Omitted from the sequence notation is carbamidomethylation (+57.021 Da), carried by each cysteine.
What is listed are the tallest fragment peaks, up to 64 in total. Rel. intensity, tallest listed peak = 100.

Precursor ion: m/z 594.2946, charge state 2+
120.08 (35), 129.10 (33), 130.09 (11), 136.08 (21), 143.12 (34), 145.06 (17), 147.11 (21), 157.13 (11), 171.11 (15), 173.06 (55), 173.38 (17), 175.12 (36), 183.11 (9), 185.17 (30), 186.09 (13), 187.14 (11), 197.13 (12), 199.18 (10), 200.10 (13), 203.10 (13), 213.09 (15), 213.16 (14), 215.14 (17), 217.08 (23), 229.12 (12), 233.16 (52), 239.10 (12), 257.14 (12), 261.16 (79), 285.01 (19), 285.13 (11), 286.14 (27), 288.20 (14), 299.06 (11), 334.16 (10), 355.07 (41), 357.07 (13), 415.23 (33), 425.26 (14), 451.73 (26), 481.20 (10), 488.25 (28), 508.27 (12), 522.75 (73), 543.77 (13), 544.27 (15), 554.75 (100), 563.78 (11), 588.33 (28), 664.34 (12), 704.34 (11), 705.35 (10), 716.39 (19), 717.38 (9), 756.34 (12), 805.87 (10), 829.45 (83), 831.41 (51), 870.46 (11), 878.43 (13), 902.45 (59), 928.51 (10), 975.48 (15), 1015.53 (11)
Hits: {"[Carbamyl]-EIADQYHIR": "90%"}
Formula: C51H78N16O17
Error: +1.3 ppm
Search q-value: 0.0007
Neutral mass: 1186.575 Da
Residues the ladder does not order: none
Assignments:
120.08 35 none
129.10 33 none
130.09 11 none
136.08 21 imm(Y)
143.12 34 none
145.06 17 a1
147.11 21 none
157.13 11 none
171.11 15 none
173.06 55 b1
173.38 17 none
175.12 36 y1
183.11 9 none
185.17 30 none
186.09 13 none
187.14 11 none
197.13 12 none
199.18 10 none
200.10 13 none
203.10 13 none
213.09 15 none
213.16 14 none
215.14 17 none
217.08 23 none
229.12 12 none
233.16 52 none
239.10 12 none
257.14 12 none
261.16 79 none
285.01 19 none
285.13 11 none
286.14 27 b2
288.20 14 y2
299.06 11 none
334.16 10 none
355.07 41 none
357.07 13 none
415.23 33 none
425.26 14 y3
451.73 26 y7++
481.20 10 none
488.25 28 none
508.27 12 y8++
522.75 73 none
543.77 13 none
544.27 15 none
554.75 100 none
563.78 11 none
588.33 28 y4
664.34 12 none
704.34 11 none
705.35 10 none
716.39 19 y5
717.38 9 none
756.34 12 none
805.87 10 none
829.45 83 none
831.41 51 y6
870.46 11 none
878.43 13 none
902.45 59 y7
928.51 10 none
975.48 15 none
1015.53 11 y8

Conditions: Label-free metaproteomics of stool microbes from healthy volunteers and ulcerative colitis patients, run in parallel with 16S rRNA sequencing, to find proteins differing between the groups. A subset of samples was also enriched with a biotinylated fluorophosphonate probe to profile active serine hydrolases. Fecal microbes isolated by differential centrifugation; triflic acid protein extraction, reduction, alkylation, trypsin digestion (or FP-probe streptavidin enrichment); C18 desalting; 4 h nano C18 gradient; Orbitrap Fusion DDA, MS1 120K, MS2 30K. The sample: organism: human gut microbiota; material: fecal microbes (stool). Digestion: trypsin. The spectra come from Orbitrap Fusion, and fragmentation was by HCD.